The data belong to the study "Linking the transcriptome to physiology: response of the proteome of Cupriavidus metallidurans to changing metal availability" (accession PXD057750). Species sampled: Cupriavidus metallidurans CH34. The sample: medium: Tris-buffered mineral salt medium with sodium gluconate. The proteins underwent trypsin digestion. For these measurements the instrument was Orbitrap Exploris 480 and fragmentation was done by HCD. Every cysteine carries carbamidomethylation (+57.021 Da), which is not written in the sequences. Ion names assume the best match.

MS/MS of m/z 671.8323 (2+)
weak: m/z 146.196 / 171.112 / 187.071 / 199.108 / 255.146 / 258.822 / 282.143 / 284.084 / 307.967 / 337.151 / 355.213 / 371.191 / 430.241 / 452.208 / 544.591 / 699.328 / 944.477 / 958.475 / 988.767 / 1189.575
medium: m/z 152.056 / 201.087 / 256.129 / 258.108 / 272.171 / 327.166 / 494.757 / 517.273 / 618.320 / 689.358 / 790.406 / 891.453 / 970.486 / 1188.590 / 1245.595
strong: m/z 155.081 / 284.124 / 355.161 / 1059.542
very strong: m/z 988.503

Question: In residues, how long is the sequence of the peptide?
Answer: 14 residues in total.

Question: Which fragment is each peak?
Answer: 272.171 y2 +PR, 430.241 y4 +AS, 517.273 y5 +S, 618.320 y6 +T, 689.358 y7 +A, 790.406 y8 +T, 891.453 y9 +T, 988.503 y10 +P, 494.757 y10 2+, 1059.542 y11 +A, 1188.590 y12 +E, 1245.595 y13 +G, 155.081 b2 +PG, 284.124 b3 +E, 355.161 b4 +A, 255.146 y2-NH3, 970.486 y10-H2O, 337.151 b4-H2O, 256.129 a3, 327.166 a4, 171.112 internal-PT-CO, 187.071 internal-GE, 199.108 internal-PT, 201.087 internal-EA, 258.108 internal-GEA, 371.191 internal-APTT

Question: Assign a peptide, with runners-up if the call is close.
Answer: PGEAPTTATSASPR, probability 99%

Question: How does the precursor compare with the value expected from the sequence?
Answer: With a calculated m/z of 671.8335, the error comes to -1.8 ppm.